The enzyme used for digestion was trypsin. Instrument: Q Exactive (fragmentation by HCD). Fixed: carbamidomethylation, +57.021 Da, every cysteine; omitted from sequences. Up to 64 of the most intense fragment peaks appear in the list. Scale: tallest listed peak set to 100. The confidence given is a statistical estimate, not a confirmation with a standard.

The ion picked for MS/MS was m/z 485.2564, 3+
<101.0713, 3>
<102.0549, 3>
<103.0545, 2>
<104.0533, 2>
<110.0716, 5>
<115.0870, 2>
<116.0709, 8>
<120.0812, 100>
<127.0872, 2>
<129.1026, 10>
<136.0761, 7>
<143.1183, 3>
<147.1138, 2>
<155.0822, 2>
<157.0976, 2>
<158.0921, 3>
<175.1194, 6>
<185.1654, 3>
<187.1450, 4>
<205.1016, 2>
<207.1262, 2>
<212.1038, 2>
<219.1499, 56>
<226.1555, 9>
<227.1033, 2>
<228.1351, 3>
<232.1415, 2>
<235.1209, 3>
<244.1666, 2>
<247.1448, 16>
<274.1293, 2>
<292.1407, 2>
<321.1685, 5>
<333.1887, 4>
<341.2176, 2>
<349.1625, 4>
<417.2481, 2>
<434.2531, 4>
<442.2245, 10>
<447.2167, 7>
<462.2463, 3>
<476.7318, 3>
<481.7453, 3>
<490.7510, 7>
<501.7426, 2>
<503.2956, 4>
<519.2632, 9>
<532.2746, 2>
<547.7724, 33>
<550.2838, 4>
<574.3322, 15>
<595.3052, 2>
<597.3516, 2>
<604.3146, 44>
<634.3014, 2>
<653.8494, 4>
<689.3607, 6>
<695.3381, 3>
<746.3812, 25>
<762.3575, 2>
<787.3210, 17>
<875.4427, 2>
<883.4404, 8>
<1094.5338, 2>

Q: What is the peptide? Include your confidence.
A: FVIGGPHGDAGLTGR
Probability correct: 99%

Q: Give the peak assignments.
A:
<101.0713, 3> ?
<102.0549, 3> ?
<103.0545, 2> ?
<104.0533, 2> ?
<110.0716, 5> imm. H
<115.0870, 2> ?
<116.0709, 8> ?
<120.0812, 100> imm. F
<127.0872, 2> internal-GP-CO
<129.1026, 10> ?
<136.0761, 7> ?
<143.1183, 3> ?
<147.1138, 2> ?
<155.0822, 2> internal-GP
<157.0976, 2> ?
<158.0921, 3> y(1)-NH3
<175.1194, 6> y(1)
<185.1654, 3> ?
<187.1450, 4> ?
<205.1016, 2> ?
<207.1262, 2> internal-PH-CO
<212.1038, 2> internal-GGP
<219.1499, 56> a(2)
<226.1555, 9> ?
<227.1033, 2> ?
<228.1351, 3> internal-IGG
<232.1415, 2> y(2)
<235.1209, 3> internal-PH
<244.1666, 2> ?
<247.1448, 16> b(2)
<274.1293, 2> ?
<292.1407, 2> internal-GPH
<321.1685, 5> ?
<333.1887, 4> y(3)
<341.2176, 2> ?
<349.1625, 4> internal-GGPH
<417.2481, 2> b(4)
<434.2531, 4> ?
<442.2245, 10> y(9)²⁺
<447.2167, 7> ?
<462.2463, 3> ?
<476.7318, 3> ?
<481.7453, 3> y(10)-H2O²⁺
<490.7510, 7> y(10)²⁺
<501.7426, 2> ?
<503.2956, 4> y(5)
<519.2632, 9> y(11)²⁺
<532.2746, 2> ?
<547.7724, 33> y(12)²⁺
<550.2838, 4> ?
<574.3322, 15> y(6)
<595.3052, 2> y(13)-H2O²⁺
<597.3516, 2> ?
<604.3146, 44> y(13)²⁺
<634.3014, 2> ?
<653.8494, 4> y(14)²⁺
<689.3607, 6> y(7)
<695.3381, 3> ?
<746.3812, 25> y(8)
<762.3575, 2> ?
<787.3210, 17> ?
<875.4427, 2> ?
<883.4404, 8> y(9)
<1094.5338, 2> y(12)

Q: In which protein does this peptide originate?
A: S-adenosylmethionine synthase 3 (METK3, Q9SJL8, Arabidopsis thaliana), residues 238 to 252; number of other genes with the same peptide: 28.

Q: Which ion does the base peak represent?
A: m/z 120.0812 is identified as imm. F, representing the immonium ion of phenylalanine.